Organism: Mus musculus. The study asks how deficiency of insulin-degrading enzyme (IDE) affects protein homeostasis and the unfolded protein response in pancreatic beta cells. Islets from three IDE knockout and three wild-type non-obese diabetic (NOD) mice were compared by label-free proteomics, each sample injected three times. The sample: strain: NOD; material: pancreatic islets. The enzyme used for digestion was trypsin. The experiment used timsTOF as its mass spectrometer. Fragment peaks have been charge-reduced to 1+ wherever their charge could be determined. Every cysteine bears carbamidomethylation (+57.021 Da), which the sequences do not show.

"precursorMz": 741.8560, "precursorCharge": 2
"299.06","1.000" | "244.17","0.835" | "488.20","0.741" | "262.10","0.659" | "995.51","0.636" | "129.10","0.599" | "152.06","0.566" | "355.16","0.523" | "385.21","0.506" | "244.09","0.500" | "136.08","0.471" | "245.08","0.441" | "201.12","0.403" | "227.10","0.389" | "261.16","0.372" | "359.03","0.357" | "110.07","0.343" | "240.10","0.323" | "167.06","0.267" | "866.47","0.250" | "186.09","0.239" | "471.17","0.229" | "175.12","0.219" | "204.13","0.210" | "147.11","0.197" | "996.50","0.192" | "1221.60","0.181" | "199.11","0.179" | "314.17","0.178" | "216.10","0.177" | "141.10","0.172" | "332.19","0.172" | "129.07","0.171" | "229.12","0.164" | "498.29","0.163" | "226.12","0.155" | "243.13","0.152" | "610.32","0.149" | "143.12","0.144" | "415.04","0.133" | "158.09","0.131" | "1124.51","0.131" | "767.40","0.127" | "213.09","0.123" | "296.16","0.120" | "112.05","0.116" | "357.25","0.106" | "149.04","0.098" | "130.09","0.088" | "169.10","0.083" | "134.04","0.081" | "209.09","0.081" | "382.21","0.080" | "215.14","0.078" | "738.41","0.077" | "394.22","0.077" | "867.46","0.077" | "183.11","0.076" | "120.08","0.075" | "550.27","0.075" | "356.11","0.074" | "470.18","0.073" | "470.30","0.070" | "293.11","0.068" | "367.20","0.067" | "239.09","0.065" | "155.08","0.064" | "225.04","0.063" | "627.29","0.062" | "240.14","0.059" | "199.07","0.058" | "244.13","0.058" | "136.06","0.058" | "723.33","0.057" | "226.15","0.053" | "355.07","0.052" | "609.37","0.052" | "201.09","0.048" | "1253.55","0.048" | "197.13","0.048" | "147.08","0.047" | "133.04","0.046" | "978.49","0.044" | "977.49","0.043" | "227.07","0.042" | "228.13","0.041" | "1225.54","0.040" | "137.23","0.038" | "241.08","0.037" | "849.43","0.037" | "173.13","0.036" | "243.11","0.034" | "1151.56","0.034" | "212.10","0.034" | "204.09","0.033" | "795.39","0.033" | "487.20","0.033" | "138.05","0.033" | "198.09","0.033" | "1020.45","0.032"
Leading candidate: AGEKPNGLVEPEQD, probability 0.85; or something else, probability 0.15
Mods: none; Bonds covered: 6 of 13; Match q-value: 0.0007; Source protein: Secretogranin-2 (Scg2, Q03517); Species: Mus musculus; Cleavage: one end was not made by the enzyme; Residues whose order the peaks leave open: A1-G2, E3-L8, P11-E12
Peak labels: y1 = 134.04; y2 = 262.10; y4 = 488.20; b2 = 129.07; b8 = 767.40; b9 = 866.47; b10 = 995.51; b12 = 1221.60; y2-H2O = 244.09; y2-NH3 = 245.08; y4-H2O = 470.18; y4-NH3 = 471.17; b3-H2O = 240.10; b10-NH3 = 978.49; internal PEQ = 355.16; internal PNGL = 382.21; internal PNGLVE = 610.32